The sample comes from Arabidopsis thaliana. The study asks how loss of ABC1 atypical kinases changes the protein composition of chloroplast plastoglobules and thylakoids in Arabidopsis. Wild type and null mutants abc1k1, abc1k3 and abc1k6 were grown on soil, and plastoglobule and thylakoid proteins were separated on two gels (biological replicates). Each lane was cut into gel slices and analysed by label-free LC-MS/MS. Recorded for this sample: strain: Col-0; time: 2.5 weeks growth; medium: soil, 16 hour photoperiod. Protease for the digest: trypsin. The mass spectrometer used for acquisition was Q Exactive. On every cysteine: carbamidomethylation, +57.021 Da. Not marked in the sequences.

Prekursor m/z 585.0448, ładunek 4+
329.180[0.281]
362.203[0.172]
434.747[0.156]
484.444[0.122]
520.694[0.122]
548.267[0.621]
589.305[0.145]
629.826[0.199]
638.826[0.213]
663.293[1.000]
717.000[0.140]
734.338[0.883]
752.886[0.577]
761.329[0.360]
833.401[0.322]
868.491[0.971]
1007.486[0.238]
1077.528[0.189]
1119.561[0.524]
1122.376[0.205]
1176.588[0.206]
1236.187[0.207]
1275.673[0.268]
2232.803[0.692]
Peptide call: TQVVAGTMHHLTVEVADGETNK
P(correct): 90%
Chemical formula: C98H161N29O35S | Monoisotopic mass: 2336.1431 Da | Cleavages seen: 7 of 21 | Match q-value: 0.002 | Measured neutral mass: 2336.150 Da
Explained peaks:
b3 329.180
y3 362.203
y5 548.267
b12-18^2 629.826
b12^2 638.826
y6 663.293
y7 734.338
b14^2 752.886
y8 833.401